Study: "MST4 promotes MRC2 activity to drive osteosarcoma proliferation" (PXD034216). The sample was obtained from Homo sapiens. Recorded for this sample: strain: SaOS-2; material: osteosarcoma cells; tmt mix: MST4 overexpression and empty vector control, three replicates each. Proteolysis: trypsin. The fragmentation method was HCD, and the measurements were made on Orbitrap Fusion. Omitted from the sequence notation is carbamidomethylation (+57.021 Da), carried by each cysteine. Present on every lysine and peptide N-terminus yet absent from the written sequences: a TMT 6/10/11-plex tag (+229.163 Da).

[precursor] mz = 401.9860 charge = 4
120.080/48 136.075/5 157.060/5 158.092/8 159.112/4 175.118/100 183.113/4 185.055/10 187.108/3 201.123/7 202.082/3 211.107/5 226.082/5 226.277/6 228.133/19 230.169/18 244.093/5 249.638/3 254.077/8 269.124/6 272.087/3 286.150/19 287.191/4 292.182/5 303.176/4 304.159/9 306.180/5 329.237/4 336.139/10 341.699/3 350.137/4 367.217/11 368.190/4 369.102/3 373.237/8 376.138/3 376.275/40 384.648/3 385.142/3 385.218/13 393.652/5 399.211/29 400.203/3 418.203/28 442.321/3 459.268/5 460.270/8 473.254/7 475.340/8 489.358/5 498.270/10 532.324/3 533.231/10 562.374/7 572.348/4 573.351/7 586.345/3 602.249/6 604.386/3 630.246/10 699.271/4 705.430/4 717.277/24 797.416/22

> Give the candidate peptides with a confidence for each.
#1 HMLADVFSVK	very strong, 99%

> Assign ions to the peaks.
  120.08 F immonium
  376.28 y1
  399.21 b5²⁺
  797.42 b5
  230.17 whole tag
  498.27 b2
  475.34 y2
  562.37 y3
  306.18 b3²⁺
  341.70 b4²⁺
  249.64 b2²⁺